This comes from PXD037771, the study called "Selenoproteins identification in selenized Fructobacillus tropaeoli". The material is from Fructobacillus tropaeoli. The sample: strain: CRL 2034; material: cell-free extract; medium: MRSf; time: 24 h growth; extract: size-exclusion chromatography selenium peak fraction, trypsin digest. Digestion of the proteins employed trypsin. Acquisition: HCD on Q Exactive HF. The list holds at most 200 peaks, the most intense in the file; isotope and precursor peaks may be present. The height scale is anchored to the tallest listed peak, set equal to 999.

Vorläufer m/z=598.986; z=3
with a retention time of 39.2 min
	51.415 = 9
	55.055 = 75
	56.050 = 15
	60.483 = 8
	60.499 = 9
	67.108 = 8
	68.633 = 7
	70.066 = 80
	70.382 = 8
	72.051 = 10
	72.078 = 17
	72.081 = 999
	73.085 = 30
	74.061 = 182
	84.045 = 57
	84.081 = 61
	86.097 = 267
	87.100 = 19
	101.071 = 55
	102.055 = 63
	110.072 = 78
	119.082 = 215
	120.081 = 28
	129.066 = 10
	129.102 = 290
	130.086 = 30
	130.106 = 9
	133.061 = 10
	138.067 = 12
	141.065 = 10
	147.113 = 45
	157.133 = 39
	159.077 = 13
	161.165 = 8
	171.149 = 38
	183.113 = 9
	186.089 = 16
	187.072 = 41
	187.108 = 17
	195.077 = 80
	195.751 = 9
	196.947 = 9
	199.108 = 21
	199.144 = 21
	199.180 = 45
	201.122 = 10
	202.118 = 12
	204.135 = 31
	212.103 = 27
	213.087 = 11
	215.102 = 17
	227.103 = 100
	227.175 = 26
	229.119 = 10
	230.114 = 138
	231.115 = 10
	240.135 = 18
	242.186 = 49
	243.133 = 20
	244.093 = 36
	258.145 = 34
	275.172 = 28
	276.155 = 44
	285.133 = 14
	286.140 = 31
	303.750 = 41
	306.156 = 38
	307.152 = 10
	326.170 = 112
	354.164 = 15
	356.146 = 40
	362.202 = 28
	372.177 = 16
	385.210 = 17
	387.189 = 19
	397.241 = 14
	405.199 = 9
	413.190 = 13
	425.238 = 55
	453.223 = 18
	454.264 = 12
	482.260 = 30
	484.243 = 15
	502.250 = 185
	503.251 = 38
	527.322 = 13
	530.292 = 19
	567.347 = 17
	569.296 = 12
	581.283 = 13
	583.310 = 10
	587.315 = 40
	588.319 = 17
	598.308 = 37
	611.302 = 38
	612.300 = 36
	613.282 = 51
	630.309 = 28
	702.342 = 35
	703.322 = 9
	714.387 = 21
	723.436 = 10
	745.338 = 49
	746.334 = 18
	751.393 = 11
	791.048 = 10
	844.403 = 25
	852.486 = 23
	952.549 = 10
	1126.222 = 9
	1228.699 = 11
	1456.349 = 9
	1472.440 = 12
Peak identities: 147.113 (y1), 74.061 (y1(2+)), 276.155 (y2), 405.199 (y3), 502.250 (y4), 630.309 (y5), 745.338 (y6), 844.403 (y7), 242.186 (b2), 567.347 (b5), 723.436 (b7), 852.486 (b8), 129.102 (y1-H2O), 130.086 (y1-NH3), 258.145 (y2-H2O), 387.189 (y3-H2O), 484.243 (y4-H2O), 613.282 (y5-NH3), 275.172 (b5-H2O(2+)), 751.393 (b14-H2O(2+)), 159.077 (int(GE-CO)), 171.149 (int(VV-CO)), 187.072 (int(GE)), 187.108 (int(VD-CO)), 199.108 (int(PE-CO)), 199.144 (int(VV)), 201.122 (int(EV-CO)), 215.102 (int(VD)), 227.103 (int(PE)), 229.119 (int(EV)), 244.093 (int(DQ)), 286.140 (int(VGE)), 326.170 (int(PEV)), 356.146 (int(PEE)), 385.210 (int(EVVG)), 425.238 (int(PEVV)), 454.264 (int(KPEV)), 482.260 (int(PEVVG)), 611.302 (int(PEVVGE)), 70.066 (imm. P), 72.081 (imm. V), 84.045 (imm. E-H2O), 84.081 (imm. K-NH3), 86.097 (imm. L/I), 101.071 (imm. Q), 102.055 (imm. E), 73.085 (imm. V isotope), 87.100 (imm. L/I isotope), 130.106 (y1-H2O isotope), 503.251 (y4 isotope)
Best candidate: IKPEVVGEVVDQPEEK - 99%
Modified residues: none
Molecular formula: C79H131N19O28
Explained intensity: 69%
Backbone bonds with an ion: 11 of 15
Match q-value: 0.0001
Protein match: DNA-directed RNA polymerase subunit beta' (rpoC, A0A3F3H2A3)
Protein positions: 1186-1201
Protein's organism: Fructobacillus tropaeoli
Neutral mass: 1793.936 Da
Order taken from the database: I1-K2, P3-V5, V6-G7